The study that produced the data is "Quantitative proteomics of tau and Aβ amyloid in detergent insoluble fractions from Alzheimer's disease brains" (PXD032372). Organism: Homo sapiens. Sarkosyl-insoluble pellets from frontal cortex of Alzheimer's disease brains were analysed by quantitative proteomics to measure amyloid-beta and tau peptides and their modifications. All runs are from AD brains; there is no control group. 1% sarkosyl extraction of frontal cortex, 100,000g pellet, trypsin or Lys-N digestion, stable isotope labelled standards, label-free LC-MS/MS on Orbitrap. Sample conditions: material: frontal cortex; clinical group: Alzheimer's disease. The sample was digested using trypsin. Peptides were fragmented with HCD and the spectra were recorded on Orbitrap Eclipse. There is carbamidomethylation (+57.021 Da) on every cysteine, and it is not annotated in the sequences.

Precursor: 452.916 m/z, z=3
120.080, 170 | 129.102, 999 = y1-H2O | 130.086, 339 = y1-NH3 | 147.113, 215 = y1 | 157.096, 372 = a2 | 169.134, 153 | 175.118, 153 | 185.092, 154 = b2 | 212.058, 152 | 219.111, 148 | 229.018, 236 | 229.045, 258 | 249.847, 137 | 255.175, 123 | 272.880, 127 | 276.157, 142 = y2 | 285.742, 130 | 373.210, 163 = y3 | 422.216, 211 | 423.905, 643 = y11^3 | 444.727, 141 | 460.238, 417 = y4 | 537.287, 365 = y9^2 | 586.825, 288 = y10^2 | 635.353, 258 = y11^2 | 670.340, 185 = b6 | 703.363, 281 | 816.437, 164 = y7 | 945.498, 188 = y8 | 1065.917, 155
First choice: SPVKEEVKSPEK (secure, 99%)
Backbone bonds with an ion: 10 of 11 | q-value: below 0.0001 | Source protein: Neurofilament heavy polypeptide (NEFH, P12036) | Taxon: Homo sapiens | Neutral mass: 1355.726 Da